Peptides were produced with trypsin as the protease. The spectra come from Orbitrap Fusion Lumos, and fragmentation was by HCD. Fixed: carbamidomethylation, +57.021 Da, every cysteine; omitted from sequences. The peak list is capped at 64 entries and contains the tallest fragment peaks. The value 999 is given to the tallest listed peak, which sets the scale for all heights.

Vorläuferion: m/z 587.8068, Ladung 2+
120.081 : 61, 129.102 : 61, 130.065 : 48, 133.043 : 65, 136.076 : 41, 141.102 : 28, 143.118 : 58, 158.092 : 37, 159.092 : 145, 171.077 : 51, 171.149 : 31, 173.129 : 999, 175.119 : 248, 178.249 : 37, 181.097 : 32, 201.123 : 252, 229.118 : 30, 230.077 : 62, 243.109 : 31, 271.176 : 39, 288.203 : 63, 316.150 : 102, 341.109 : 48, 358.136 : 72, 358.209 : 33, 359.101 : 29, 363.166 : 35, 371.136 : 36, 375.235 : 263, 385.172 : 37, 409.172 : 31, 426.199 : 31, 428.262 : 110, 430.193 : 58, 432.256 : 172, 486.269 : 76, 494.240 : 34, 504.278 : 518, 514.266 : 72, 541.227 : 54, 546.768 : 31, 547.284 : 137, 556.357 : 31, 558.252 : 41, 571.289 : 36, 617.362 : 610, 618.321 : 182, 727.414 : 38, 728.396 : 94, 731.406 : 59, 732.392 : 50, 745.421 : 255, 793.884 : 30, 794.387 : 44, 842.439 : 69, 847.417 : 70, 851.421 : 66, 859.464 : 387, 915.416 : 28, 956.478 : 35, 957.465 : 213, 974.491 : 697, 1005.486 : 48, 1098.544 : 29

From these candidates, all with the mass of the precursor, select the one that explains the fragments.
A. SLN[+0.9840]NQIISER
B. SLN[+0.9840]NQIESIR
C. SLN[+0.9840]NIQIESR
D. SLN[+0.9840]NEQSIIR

Choice B (SLN[+0.9840]NQIESIR). Matched b and y ions per candidate: 10 for A, 12 for B, 8 for C and 8 for D.

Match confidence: 99%
Peak assignments:
* 173.129 = a2
* 974.491 = y8
* 617.362 = y5
* 504.278 = y4
* 859.464 = y7
* 375.235 = y3
* 745.421 = y6
* 201.123 = b2
* 175.119 = y1
* 957.465 = y8-NH3
* 316.150 = b3
* 728.396 = y6-NH3
* 486.269 = y4-H2O
* 358.136 = int N[+0.9840]NQ
* 842.439 = y7-NH3
* 288.203 = y2
* 230.077 = int N[+0.9840]N
* 430.193 = b4
* 541.227 = b5-NH3
* 558.252 = b5
* 271.176 = y2-NH3
* 727.414 = y6-H2O
* 158.092 = y1-NH3
* 956.478 = y8-H2O
* 358.209 = y3-NH3
* 243.109 = int NQ
* 229.118 = int LN[+0.9840]